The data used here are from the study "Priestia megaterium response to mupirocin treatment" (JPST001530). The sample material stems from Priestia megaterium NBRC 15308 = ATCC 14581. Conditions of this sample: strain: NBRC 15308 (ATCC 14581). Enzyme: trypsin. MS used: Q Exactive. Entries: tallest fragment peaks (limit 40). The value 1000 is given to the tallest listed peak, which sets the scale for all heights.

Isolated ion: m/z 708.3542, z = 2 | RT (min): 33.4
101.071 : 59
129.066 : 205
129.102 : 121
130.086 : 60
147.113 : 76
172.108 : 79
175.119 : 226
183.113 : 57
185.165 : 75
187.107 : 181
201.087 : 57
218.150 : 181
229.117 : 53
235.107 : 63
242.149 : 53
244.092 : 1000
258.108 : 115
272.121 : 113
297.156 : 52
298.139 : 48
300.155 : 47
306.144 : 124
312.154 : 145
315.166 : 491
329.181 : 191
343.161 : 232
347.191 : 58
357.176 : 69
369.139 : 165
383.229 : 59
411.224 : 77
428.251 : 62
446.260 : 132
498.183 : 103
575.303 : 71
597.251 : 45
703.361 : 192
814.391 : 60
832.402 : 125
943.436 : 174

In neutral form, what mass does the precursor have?
1414.694 Da, calculated as (m/z − 1.00728) × 2.

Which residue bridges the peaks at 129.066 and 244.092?
A residue mass of 115.027, that of aspartate (D), matches the observed gap of 115.026.

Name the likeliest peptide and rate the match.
{"AGDVIQEGAEVEAK": "99%"}

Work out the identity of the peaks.
| m/z | ion |
|---|---|
| 147.113 | y1 |
| 218.150 | y2 |
| 347.191 | y3 |
| 446.260 | y4 |
| 575.303 | y5 |
| 703.361 | y7 |
| 832.402 | y8 |
| 129.066 | b2 |
| 244.092 | b3 |
| 343.161 | b4 |
| 129.102 | y1-18 |
| 130.086 | y1-17 |
| 329.181 | y3-18 |
| 428.251 | y4-18 |
| 814.391 | y8-18 |
| 943.436 | y9-17 |
| 101.071 | a2 |
| 315.166 | a4 |
| 201.087 | int(AE) |
| 229.117 | int(EV) |
| 242.149 | int(IQ) |
| 258.108 | int(QE) |
| 272.121 | int(GDV) |
| 300.155 | int(AEV) |
| 357.176 | int(GAEV) |

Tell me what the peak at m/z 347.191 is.
The peak at m/z 347.191 is the ion y3, which here means the last 3 residues (EAK), charge 1+.

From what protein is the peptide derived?
S1 motif domain-containing protein (BG04_1262, A0A0B6AJK4), residues 57 to 70.